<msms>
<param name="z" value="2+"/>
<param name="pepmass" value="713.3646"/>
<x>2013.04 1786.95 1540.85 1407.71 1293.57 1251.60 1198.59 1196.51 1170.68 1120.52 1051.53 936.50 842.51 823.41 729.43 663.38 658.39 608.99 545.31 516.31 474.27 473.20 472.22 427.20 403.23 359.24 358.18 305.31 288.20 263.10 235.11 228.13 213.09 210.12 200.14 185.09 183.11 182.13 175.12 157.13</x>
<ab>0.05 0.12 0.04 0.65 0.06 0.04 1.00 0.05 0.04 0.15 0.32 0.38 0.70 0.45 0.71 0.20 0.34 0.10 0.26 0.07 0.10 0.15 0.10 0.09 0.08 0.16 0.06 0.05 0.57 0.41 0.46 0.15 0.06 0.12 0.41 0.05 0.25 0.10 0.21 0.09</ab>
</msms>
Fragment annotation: 1198.59 = y9, 288.20 = y2, 235.11 = internal FD-CO, 823.41 = y6, 200.14 = a2, 263.10 = internal FD, 936.50 = y7, 1051.53 = y8, 175.12 = y1, 663.38 = y5, 1120.52 = b9-H2O, 473.20 = b4-NH3, 228.13 = b2, 210.12 = b2-H2O, 472.22 = b4-H2O, 403.23 = y3, 516.31 = y4, 358.18 = b3-NH3, 1251.60 = b10
Match: QVFDLC[Carbamidomethyl]FLDLR
P(correct): 0.99
Modified residues: carbamidomethylation on C6
Monoisotopic mass: 1424.7122 Da
Error: +1.7 ppm
Matched intensity: 57%
Backbone bonds with an ion: 9 of 10
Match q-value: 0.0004
Measured neutral mass: 1424.715 Da

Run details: The origin of the sample is Pseudomonas aeruginosa BWHPSA046. Sample conditions: strain: PAO1; material: total cell lysate; extract: streptavidin enrichment of desthiobiotin-clicked proteins. Protease: trypsin. Instrument used: Q Exactive Plus. Note that fragments of known charge are reported as if singly charged.